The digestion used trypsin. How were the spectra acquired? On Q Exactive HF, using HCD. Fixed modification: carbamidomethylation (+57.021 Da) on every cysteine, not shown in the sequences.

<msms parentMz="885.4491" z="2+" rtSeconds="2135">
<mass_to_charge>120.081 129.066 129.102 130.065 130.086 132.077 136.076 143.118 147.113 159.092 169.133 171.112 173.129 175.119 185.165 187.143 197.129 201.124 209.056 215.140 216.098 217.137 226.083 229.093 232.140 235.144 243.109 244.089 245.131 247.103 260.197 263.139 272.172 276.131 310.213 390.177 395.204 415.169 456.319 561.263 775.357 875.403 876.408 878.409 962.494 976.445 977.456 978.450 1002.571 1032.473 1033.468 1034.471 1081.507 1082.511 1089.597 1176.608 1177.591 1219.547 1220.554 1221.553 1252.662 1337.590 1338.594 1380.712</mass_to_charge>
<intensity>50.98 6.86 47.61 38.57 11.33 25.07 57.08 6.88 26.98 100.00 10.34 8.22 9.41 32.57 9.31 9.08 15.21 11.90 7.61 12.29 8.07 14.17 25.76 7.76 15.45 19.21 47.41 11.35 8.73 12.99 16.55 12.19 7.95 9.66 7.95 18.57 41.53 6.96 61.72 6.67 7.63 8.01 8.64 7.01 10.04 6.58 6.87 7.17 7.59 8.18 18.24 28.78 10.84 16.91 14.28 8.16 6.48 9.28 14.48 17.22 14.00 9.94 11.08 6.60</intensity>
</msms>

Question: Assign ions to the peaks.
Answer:
mz,ion
147.113,y1
260.197,y2
456.319,y4
1002.571,y9
1089.597,y10
1252.662,y11
1380.712,y12
243.109,b2
390.177,b3
129.102,y1-H2O
130.086,y1-NH3
226.083,b2-NH3
310.213,internal-IPV
120.081,imm. F
136.076,imm. Y

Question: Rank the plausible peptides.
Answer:
1. NQFQYSSSMQIPVLK 99%

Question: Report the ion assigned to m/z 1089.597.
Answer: Ion: y10. m/z: 1089.597. Corresponds to the last 10 residues (SSSMQIPVLK), charge 1+.

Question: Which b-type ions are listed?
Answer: b2 and b3.

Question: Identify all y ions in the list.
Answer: y1, y2, y4, y9, y10, y11 and y12.

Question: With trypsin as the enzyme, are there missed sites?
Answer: No, none.